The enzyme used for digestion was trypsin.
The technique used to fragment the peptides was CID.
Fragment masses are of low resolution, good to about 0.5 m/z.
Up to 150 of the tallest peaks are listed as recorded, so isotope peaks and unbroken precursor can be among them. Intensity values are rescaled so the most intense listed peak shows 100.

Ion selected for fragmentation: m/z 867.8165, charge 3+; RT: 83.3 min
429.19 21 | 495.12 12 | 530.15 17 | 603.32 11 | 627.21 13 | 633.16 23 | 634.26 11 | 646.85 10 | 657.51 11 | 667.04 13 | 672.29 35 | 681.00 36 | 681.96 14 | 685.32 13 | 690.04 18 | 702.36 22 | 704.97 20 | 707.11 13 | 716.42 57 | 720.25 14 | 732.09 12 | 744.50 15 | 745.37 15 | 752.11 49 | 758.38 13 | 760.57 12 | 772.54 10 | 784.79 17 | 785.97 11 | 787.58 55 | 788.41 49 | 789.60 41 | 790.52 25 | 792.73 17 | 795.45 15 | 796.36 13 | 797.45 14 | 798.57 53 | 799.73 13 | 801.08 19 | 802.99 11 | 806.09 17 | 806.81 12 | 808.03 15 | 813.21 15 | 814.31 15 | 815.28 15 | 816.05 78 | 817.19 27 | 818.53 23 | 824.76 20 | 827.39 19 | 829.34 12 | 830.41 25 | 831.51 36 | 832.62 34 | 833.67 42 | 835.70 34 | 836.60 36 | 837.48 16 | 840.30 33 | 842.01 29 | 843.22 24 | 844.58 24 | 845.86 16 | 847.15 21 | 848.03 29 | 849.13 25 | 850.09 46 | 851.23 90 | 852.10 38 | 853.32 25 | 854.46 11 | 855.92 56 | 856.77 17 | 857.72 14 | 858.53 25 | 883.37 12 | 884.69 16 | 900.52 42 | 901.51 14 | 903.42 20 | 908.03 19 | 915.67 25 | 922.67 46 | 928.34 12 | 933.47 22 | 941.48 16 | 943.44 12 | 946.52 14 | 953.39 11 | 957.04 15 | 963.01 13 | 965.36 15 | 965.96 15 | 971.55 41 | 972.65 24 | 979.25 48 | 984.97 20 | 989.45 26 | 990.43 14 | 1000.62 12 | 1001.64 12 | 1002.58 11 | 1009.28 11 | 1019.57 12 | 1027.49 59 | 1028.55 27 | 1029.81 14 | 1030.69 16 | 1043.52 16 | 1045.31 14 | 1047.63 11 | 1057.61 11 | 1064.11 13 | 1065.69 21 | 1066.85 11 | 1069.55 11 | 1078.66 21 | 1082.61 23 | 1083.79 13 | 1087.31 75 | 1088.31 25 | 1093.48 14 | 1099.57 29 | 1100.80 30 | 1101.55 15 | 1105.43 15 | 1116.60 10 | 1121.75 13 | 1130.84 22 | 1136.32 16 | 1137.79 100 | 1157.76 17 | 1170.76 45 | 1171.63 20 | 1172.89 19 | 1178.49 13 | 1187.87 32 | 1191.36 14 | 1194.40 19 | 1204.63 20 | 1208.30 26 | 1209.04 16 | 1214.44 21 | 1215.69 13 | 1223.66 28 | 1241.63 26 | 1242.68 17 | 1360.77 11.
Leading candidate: (ac)-ATLTSELLRPVHAAQALDEAALLR
How sure: almost certain
Other candidates: n/a
Modified residues: acetylation on the N-terminus
Chemical formula: C114H193N33O36
Monoisotopic mass: 2600.4286 Da
Error: -0.4 ppm
Explained intensity: 32%
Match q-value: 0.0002
Precursor neutral mass: 2600.428 Da
Order not shown by the fragments: A1-T2, S5-E6, L8-R9, P10-V11, E19-A20, A21-L22
Assignments: 429.19 is b4; 672.29 is y6; 681.00 is b12++; 690.04 is y13++; 716.42 is b13++; 752.11 is b14++; 758.38 is b7; 787.58 is y7; 816.05 is b15++; 900.52 is y8; 901.51 is y8 isotope; 908.03 is b17++; 922.67 is y17++; 971.55 is y9; 972.65 is y9 isotope; 979.25 is y18++; 1027.49 is b9; 1028.55 is b9 isotope; 1065.69 is b20++; 1087.31 is y20++; 1099.57 is y10; 1137.79 is y21++; 1157.76 is b22++; 1170.76 is y11; 1171.63 is y11 isotope; 1194.40 is y22++; 1214.44 is b23++; 1223.66 is b11; 1241.63 is y12; 1242.68 is y12 isotope; 1360.77 is b12